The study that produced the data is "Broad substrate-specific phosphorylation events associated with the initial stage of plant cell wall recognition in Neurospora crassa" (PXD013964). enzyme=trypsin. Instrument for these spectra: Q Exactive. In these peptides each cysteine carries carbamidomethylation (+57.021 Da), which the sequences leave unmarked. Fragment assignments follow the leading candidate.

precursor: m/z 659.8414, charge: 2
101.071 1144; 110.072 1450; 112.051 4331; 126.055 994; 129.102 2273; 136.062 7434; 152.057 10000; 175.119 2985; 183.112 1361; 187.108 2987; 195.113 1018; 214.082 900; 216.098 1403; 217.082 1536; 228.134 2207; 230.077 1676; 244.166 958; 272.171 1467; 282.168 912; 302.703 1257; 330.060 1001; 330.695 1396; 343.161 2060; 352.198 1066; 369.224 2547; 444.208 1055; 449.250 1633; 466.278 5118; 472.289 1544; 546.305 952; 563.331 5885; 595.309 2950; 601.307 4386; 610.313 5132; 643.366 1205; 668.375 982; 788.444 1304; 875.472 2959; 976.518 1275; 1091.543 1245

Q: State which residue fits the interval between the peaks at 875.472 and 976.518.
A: The observed gap, 101.046, agrees with the residue mass of threonine (T), 101.048.

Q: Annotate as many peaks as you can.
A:
175.119  y1
272.171  y2
369.224  y3
466.278  y4
563.331  y5
330.695  y6(2+)
788.444  y7
875.472  y8
976.518  y9
1091.543  y10
228.134  b2
343.161  b3
444.208  b4
352.198  y3-NH3
449.250  y4-NH3
546.305  y5-NH3
101.071  imm. Q

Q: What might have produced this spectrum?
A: LNDTSQPPPPPR
ID confidence: very high, 99%

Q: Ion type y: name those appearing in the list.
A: y1, y2, y3, y4, y5, y6, y7, y8, y9 and y10.

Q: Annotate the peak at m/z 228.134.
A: At m/z 228.134: b2, corresponding to the first 2 residues (LN), charge 1+.